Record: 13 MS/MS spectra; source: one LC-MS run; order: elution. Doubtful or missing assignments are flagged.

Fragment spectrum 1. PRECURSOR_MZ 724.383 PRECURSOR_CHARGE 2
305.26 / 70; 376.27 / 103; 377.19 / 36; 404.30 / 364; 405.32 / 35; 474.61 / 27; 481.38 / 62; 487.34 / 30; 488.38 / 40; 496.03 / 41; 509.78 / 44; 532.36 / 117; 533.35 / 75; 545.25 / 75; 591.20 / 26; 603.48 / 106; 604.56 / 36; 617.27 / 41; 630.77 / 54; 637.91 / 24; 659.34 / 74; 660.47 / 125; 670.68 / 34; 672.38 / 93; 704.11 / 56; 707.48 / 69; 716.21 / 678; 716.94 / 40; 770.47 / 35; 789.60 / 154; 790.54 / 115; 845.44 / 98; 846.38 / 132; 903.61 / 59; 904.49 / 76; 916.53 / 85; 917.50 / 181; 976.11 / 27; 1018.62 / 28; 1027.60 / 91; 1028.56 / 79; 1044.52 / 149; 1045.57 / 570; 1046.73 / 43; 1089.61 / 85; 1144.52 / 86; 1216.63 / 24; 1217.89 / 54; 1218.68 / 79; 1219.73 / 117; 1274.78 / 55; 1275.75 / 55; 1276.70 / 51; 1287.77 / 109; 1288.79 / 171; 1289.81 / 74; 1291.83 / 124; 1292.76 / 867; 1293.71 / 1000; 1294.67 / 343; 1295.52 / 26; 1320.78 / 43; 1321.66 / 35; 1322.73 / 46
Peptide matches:
1) [+304.2071]-VQAGENGGAQGR | secure, 99%
Elemental formula: C52[13C]7H99N19[15N]2O21 | Intensity explained: 22% | Order not shown by the fragments: G8-Q10, G11-R12
Peak labels:
376.27  a1
404.30  b1
405.32  b1 iso1
488.38  y5
532.36  b2
545.25  y6
603.48  b3
604.56  b3 iso1
659.34  y7
660.47  b4
770.47  y8-H2O
789.60  b5
845.44  y9
903.61  b6
916.53  y10
1027.60  y11-NH3
1044.52  y11
1216.63  b10

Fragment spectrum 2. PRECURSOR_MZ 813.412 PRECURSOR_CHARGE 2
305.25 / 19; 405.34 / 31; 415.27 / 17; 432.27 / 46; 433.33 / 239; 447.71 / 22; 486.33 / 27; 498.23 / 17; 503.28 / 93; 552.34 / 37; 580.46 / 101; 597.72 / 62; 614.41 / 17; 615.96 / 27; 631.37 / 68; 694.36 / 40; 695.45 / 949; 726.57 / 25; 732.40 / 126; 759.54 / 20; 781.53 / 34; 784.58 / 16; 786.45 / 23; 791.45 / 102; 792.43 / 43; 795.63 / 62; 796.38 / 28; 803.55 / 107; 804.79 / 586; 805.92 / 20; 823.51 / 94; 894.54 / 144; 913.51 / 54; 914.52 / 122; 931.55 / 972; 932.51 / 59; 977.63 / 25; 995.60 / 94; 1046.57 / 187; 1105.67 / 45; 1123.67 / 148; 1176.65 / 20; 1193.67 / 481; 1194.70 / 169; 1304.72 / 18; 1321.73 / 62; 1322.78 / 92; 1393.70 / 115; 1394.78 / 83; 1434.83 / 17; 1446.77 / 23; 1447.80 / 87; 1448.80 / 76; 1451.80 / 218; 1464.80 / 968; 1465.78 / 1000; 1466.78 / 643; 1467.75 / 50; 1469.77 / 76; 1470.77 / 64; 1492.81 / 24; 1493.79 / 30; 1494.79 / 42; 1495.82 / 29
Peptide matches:
1) [+304.2071]-QFDQATQAQER | secure, 99%
Elemental formula: C62[13C]7H109N19[15N]2O24 | Intensity explained: 59% | Order not shown by the fragments: none
Peak labels:
405.34  a1
415.27  y3-NH3
432.27  y3
433.33  b1
486.33  y4-NH3
503.28  y4
552.34  a2
580.46  b2
614.41  y5-NH3
631.37  y5
695.45  b3
732.40  y6
786.45  y7-NH3
795.63  a4
803.55  y7
804.79  precursor-H2O^2
823.51  b4
894.54  b5
913.51  y8-H2O
914.52  y8-NH3
931.55  y8
932.51  y8 iso1
977.63  b6-H2O
995.60  b6
1046.57  y9
1105.67  b7-H2O
1123.67  b7
1193.67  y10
1194.70  b8
1304.72  b9-H2O
1322.78  b9
1434.83  b10-NH3
1451.80  b10

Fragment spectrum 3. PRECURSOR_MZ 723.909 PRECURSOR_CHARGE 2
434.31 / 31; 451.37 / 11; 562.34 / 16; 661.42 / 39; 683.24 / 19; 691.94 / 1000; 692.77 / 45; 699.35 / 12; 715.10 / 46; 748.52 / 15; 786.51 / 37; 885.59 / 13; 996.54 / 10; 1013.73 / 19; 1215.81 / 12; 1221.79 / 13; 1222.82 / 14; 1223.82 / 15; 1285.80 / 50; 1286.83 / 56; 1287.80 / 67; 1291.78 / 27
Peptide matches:
1) [+304.2071]-EQVSTM[+15.9949]K[+304.2071] | probable, 90%
Elemental formula: C49[13C]14H109N11[15N]4O20S | Intensity explained: 10% | Order not shown by the fragments: E1-Q2, T5-M6
Peak labels:
451.37  y1
562.34  b2
661.42  b3
715.10  precursor-H2O^2
748.52  b4
786.51  y4

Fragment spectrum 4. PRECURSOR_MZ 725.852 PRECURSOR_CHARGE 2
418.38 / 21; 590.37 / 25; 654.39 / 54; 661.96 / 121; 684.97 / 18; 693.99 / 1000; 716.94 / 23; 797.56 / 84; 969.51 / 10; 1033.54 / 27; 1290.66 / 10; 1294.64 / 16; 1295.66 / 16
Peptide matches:
1) [+304.2071]-IYTDGGM[+15.9949]M[+15.9949]AR | uncertain, 60%
2) something unlisted | uncertain, 40%
Peak labels:
418.38  b1
716.94  precursor-H2O^2
797.56  b4
1033.54  y9

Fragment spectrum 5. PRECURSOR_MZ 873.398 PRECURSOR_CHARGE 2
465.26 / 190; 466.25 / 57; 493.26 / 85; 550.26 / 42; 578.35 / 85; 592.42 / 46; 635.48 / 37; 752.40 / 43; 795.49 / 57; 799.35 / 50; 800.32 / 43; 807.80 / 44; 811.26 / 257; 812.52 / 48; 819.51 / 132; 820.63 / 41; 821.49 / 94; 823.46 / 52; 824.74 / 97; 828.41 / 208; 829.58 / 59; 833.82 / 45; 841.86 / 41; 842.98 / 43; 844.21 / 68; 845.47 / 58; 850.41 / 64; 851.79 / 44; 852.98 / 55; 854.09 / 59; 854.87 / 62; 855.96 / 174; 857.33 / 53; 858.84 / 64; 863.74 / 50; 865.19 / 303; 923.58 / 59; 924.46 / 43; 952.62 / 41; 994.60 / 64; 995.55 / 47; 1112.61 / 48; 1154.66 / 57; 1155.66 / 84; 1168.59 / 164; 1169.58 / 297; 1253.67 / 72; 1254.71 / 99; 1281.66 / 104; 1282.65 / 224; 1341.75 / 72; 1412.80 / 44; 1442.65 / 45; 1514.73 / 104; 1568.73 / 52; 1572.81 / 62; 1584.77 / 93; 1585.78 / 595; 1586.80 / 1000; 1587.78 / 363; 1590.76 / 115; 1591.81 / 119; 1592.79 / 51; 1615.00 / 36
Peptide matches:
1) [+304.2071]-C[+57.0215]IGC[+57.0215]QAC[+57.0215]VSAC[+57.0215]R | secure, 99%
Elemental formula: C61[13C]7H117N21[15N]2O22S4 | Intensity explained: 18% | Order not shown by the fragments: S9-R12
Peak labels:
465.26  b1
466.25  b1 iso1
493.26  y4
578.35  b2
592.42  y5
635.48  b3
752.40  y6
795.49  b4
823.46  y7
923.58  b5
924.46  b5 iso1
994.60  b6
995.55  b6 iso1
1154.66  b7
1168.59  y10
1253.67  b8
1281.66  y11

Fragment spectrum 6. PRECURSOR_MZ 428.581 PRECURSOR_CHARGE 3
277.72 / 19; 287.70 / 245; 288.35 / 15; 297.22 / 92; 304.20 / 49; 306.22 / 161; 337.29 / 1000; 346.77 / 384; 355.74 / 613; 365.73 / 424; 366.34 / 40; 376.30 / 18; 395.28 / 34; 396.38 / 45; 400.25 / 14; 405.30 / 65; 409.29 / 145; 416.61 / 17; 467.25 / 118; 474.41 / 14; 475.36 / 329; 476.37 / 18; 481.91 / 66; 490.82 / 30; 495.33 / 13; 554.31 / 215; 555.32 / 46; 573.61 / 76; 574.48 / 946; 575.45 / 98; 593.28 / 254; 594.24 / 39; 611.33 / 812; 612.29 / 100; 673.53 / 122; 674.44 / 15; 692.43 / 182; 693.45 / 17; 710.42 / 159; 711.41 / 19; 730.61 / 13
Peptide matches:
1) [+304.2071]-AVVVGSYER | secure, 99%
Elemental formula: C51[13C]7H95N13[15N]2O17 | Intensity explained: 87% | Order not shown by the fragments: A1-V2, E8-R9
Peak labels:
297.22  y5-H2O^2
304.20  y2
306.22  y5^2
337.29  b4^2
355.74  y6^2
365.73  b5^2
396.38  y7-H2O^2
405.30  y7^2
409.29  b6^2
467.25  y3
475.36  b2
476.37  b2 iso1
481.91  b7-H2O^2
490.82  b7^2
554.31  y4
574.48  b3
575.45  b3 iso1
593.28  y5-H2O
594.24  y5-H2O iso1
611.33  y5
612.29  y5 iso1
673.53  b4
674.44  b4 iso1
692.43  y6-H2O
693.45  y6-H2O iso1
710.42  y6
711.41  y6 iso1

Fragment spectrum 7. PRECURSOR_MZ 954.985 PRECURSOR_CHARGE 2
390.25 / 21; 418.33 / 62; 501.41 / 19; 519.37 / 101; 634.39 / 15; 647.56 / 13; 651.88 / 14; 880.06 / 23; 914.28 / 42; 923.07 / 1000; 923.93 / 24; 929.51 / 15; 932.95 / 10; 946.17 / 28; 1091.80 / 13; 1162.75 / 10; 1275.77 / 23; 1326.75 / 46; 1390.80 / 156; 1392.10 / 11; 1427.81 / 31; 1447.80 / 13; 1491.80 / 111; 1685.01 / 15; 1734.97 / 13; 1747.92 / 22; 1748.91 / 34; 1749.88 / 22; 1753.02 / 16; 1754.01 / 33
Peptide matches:
1) [+304.2071]-ITPAM[+15.9949]EQAIDETNR | secure, 99%
Elemental formula: C73[13C]7H134N20[15N]2O29S | Intensity explained: 29% | Order not shown by the fragments: T2-A8, T12-N13
Peak labels:
390.25  y3
418.33  b1
519.37  y4
634.39  y5
929.51  y8-NH3
946.17  precursor-H2O^2
1162.75  b8
1275.77  b9
1390.80  b10
1491.80  y13
1734.97  b13

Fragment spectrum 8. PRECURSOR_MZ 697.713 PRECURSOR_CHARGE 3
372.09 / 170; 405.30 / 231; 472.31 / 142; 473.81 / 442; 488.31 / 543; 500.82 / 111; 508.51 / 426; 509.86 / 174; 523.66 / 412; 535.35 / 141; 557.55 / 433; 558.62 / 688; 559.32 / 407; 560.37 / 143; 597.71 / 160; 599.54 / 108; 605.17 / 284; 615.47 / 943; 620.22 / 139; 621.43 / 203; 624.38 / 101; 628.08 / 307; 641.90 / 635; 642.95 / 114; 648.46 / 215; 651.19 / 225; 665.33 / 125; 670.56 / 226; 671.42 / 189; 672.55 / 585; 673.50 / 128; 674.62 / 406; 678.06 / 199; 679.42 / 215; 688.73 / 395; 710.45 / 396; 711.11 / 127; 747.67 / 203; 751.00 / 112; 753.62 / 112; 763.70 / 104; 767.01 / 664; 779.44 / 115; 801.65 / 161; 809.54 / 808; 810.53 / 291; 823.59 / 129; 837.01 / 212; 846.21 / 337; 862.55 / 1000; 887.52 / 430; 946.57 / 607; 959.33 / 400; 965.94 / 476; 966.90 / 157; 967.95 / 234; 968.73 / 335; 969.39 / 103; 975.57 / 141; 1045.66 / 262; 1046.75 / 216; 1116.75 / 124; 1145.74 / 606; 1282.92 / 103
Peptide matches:
1) [+304.2071]-AGSGAVDIAVHHLSAPER | secure, 99%
Elemental formula: C84[13C]7H148N26[15N]2O28 | Intensity explained: 51% | Order not shown by the fragments: A1-A5, V6-D7, P16-E17
Peak labels:
472.31  y4
473.81  y8^2
523.66  y9^2
559.32  y5
560.37  y5 iso1
615.47  y11^2
641.90  b11^2
648.46  b5
672.55  y6
673.50  y6 iso1
710.45  b12^2
767.01  b13^2
801.65  b14-H2O^2
809.54  y7
837.01  b15-H2O^2
846.21  b15^2
862.55  b7
946.57  y8
959.33  b17^2
975.57  b8
1045.66  y9
1116.75  y10
1145.74  b10
1282.92  b11

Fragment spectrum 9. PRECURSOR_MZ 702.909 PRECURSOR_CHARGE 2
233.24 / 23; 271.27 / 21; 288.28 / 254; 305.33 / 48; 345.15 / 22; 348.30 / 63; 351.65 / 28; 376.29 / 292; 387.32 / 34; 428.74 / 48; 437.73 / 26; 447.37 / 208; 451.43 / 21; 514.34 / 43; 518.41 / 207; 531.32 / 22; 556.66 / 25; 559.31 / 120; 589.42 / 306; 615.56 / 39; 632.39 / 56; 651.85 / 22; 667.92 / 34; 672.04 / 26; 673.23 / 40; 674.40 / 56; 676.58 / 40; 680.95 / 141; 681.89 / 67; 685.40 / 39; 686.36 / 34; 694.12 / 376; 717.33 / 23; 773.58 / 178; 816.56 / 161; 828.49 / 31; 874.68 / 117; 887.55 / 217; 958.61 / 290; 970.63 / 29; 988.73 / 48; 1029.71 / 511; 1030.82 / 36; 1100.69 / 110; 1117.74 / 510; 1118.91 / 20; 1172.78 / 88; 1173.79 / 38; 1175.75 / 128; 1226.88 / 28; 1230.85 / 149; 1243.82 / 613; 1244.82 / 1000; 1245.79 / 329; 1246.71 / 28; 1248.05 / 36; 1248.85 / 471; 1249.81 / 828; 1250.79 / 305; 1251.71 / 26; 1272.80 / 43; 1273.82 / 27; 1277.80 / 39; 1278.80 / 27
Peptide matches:
1) [+304.2071]-AAAALATNELR | secure, 99%
Elemental formula: C54[13C]7H106N16[15N]2O19 | Intensity explained: 46% | Order not shown by the fragments: L5-A6
Peak labels:
271.27  y2-NH3
288.28  y2
348.30  a1
376.29  b1
447.37  b2
514.34  y4-NH3
518.41  b3
531.32  y4
589.42  b4
632.39  y5
685.40  y6-H2O
694.12  precursor-H2O^2
773.58  b6
816.56  y7
874.68  b7
887.55  y8
958.61  y9
970.63  b8-H2O
988.73  b8
1029.71  y10
1030.82  y10 iso1
1100.69  b9-NH3
1117.74  b9
1118.91  b9 iso1
1230.85  b10

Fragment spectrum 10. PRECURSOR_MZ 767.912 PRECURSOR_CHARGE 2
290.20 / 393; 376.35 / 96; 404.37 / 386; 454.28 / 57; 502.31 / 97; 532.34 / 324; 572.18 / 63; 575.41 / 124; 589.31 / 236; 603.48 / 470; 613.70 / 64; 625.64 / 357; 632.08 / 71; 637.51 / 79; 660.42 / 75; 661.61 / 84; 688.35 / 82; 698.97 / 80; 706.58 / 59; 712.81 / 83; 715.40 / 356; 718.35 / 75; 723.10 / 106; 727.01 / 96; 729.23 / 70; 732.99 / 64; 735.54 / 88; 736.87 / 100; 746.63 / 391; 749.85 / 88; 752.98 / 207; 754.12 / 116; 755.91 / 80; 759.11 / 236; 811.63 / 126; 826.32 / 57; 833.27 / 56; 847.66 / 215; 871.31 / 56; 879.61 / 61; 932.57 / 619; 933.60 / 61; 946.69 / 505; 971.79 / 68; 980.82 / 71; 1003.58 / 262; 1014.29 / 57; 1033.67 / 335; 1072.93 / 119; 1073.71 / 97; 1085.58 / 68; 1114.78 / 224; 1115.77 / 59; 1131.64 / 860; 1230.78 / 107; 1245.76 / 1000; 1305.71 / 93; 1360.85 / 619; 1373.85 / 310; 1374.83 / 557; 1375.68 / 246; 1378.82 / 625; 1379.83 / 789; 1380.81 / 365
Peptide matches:
1) [+304.2071]-VQAPFVSPDDR | secure, 99%
Elemental formula: C62[13C]7H108N16[15N]2O21 | Intensity explained: 49% | Order not shown by the fragments: P4-F5, P8-D9
Peak labels:
290.20  y2
376.35  a1
404.37  b1
502.31  y4
532.34  b2
575.41  a3
589.31  y5
603.48  b3
688.35  y6
759.11  precursor-H2O^2
847.66  b5
932.57  y8
933.60  y8 iso1
946.69  b6
1003.58  y9
1033.67  b7
1131.64  y10
1245.76  b9
1360.85  b10

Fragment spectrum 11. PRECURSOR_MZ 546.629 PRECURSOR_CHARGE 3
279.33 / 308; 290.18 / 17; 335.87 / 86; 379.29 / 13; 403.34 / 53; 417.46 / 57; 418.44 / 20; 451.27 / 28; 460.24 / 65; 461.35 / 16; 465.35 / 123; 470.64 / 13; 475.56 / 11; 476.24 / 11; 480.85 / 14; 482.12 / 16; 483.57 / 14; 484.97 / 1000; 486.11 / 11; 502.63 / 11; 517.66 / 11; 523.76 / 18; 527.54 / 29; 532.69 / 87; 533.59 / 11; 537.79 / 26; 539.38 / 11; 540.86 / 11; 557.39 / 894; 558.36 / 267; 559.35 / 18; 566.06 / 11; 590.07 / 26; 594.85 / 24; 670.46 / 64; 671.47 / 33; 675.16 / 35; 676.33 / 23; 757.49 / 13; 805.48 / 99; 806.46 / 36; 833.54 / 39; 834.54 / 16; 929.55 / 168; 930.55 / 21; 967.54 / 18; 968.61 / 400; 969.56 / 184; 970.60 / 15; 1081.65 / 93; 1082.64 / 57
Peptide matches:
1) [+304.2071]-LEEEYLPGLDR | secure, 99%
Elemental formula: C67[13C]7H117N15[15N]2O24 | Intensity explained: 84% | Order not shown by the fragments: L1-E4, D10-R11
Peak labels:
279.33  y5^2
335.87  y6^2
403.34  y3
417.46  y7^2
460.24  y4
461.35  y4 iso1
484.97  b5^2
532.69  b6-H2O^2
557.39  y5
558.36  y5 iso1
590.07  b7^2
670.46  y6
671.47  y6 iso1
675.16  b9^2
805.48  b4
806.46  b4 iso1
833.54  y7
834.54  y7 iso1
968.61  b5
969.56  b5 iso1
1081.65  b6
1082.64  b6 iso1

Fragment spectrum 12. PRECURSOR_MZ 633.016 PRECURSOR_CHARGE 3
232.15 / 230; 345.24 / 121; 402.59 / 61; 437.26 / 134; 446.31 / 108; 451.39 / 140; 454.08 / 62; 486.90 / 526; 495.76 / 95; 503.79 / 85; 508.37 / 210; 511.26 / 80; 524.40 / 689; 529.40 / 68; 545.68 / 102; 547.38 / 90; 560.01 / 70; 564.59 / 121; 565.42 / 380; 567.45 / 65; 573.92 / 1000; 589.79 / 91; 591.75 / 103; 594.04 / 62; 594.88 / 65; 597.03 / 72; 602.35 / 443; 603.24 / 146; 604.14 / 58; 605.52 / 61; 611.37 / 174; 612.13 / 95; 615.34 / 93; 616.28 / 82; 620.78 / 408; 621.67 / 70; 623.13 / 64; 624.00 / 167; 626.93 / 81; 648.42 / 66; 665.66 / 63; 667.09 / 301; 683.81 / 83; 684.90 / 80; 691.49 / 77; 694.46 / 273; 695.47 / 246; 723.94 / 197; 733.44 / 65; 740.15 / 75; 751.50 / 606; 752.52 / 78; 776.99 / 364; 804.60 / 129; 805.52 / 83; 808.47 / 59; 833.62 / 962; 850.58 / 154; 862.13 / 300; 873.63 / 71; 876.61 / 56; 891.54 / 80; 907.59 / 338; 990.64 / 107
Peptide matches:
1) [+304.2071]-TGEVLSVGVGEGYLGR | secure, 99%
Elemental formula: C77[13C]7H138N20[15N]2O27 | Intensity explained: 62% | Order not shown by the fragments: T1-V4
Peak labels:
232.15  y2
345.24  y3
503.79  y10^2
508.37  y4
524.40  b8^2
547.38  y11^2 or y5-H2O
565.42  y5
573.92  b9^2
594.88  y12-H2O^2
602.35  b10^2
667.09  b11^2
691.49  b4
694.46  y6
733.44  y7-H2O
751.50  y7
752.52  y7 iso1
776.99  b13^2
804.60  b5
805.52  b5 iso1
833.62  b14^2
850.58  y8
862.13  b15^2
873.63  b6-H2O
891.54  b6
907.59  y9
990.64  b7

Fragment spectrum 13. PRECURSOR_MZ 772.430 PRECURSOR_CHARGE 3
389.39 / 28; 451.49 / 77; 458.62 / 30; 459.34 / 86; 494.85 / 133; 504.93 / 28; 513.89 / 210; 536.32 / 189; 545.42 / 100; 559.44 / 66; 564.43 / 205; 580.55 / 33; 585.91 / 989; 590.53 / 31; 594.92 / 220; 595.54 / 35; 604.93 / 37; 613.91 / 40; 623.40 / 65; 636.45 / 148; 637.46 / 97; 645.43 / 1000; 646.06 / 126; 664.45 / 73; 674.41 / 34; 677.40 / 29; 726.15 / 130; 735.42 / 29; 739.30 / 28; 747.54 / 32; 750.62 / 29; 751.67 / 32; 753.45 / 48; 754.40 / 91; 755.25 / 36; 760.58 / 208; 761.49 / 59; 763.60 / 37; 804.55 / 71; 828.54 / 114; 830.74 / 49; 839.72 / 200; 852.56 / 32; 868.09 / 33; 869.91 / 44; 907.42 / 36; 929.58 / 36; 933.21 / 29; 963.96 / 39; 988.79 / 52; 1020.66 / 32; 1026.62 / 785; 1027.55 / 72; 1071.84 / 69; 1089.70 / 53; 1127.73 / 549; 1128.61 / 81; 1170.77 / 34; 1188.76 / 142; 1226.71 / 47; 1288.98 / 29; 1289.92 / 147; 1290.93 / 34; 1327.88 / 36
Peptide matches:
1) [+304.2071]-DLGVDLATITPSGPDGIITR | probable, 90%
Elemental formula: C95[13C]7H172N24[15N]2O34 | Intensity explained: 15% | Order not shown by the fragments: D1-G3, V4-D5, I9-S12, G13-P14, G16-I17, T19-R20
Peak labels:
389.39  y3
459.34  b6^2
494.85  b7^2
545.42  b8^2
559.44  y5
590.53  b3
613.91  y12^2
664.45  y13^2
674.41  y6
753.45  y7-H2O
754.40  y7-NH3
755.25  y7-NH3 iso1
804.55  b5
828.54  y8
1020.66  b18^2
1089.70  b8
1226.71  y12
1327.88  y13

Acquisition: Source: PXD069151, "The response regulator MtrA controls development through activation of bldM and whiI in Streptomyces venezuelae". The material is from Streptomyces venezuelae. Mycelium from 5-day agar colonies lysed (SDS, French press, boiling), methanol/chloroform precipitated, trypsin digested, TMT16plex (12 channels) labelled, pooled, high-pH reversed-phase fractionated, analysed on Orbitrap Eclipse with RTS. The sample: strain: NRRL B-65442; material: mycelium from agar colonies; time: 5 days; mixed channels: wild type and mtrA deletion, each on MYM agar and R2YE agar; genome: NZ_CP018074.1. Protease used: trypsin. Setup: Orbitrap Eclipse, CID. Fragment m/z values are accurate only to about 0.5.